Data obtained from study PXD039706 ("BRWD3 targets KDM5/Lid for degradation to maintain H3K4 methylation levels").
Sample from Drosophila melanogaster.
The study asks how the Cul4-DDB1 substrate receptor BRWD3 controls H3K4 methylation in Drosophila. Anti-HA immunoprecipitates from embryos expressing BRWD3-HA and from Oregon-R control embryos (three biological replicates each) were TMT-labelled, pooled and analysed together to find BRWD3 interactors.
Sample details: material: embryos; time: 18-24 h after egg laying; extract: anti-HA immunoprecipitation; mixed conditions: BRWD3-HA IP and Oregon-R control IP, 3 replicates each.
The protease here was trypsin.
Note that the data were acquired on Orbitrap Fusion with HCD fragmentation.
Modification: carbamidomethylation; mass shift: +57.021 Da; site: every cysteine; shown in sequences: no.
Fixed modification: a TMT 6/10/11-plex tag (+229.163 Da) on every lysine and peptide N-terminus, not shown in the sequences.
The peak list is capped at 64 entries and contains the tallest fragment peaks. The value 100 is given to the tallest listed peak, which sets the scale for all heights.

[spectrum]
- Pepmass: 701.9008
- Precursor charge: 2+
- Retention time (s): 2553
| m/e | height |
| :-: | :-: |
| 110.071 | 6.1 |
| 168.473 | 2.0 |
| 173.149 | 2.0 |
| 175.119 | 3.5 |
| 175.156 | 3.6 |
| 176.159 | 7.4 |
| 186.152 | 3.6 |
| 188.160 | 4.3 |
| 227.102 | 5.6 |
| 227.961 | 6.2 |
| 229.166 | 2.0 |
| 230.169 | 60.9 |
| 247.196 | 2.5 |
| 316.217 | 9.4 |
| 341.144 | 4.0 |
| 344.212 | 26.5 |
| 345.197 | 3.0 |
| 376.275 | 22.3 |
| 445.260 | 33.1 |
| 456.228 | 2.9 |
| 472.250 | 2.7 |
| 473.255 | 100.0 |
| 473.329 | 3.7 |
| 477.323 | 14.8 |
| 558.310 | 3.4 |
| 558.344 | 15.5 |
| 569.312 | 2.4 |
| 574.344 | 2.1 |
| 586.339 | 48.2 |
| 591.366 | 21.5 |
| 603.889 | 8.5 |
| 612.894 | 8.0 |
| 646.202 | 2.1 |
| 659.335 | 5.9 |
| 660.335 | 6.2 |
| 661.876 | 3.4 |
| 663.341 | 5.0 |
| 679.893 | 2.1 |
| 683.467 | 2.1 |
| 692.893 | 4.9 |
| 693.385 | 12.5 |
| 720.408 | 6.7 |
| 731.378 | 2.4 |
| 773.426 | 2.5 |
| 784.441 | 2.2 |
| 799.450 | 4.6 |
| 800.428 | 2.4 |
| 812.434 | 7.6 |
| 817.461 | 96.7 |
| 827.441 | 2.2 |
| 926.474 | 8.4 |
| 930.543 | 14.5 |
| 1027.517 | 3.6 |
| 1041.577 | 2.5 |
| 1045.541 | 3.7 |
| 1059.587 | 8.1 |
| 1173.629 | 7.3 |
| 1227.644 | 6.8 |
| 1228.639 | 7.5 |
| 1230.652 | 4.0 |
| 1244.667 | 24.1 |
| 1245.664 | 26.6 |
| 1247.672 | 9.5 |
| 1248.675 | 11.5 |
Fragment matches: 473.255 (b2), 817.461 (y5), 230.169 (cleaved tag), 586.339 (b3), 445.260 (a2), 344.212 (b1), 376.275 (y1), 591.366 (y3), 558.344 (a3), 477.323 (y2), 930.543 (y6), 693.385 (parent-NH3++), 316.217 (a1), 926.474 (b6), 1059.587 (y7), 812.434 (b5), 720.408 (y4), 227.102 (internal PE), 692.893 (parent-H2O++), 799.450 (y5-H2O), 341.144 (internal PEN), 1027.517 (b7), 456.228 (b2-NH3), 1041.577 (y7-H2O), 569.312 (b3-NH3), 800.428 (y5-NH3), 784.441 (a5), 574.344 (y3-NH3)
Interpretation: NELPENTK
Reliability: firm
Calculated monoisotopic mass: 1401.7869 Da; Mass error: +0.1 ppm; Taxon: Drosophila melanogaster; Measured neutral mass: 1401.787 Da; Order taken from the database: none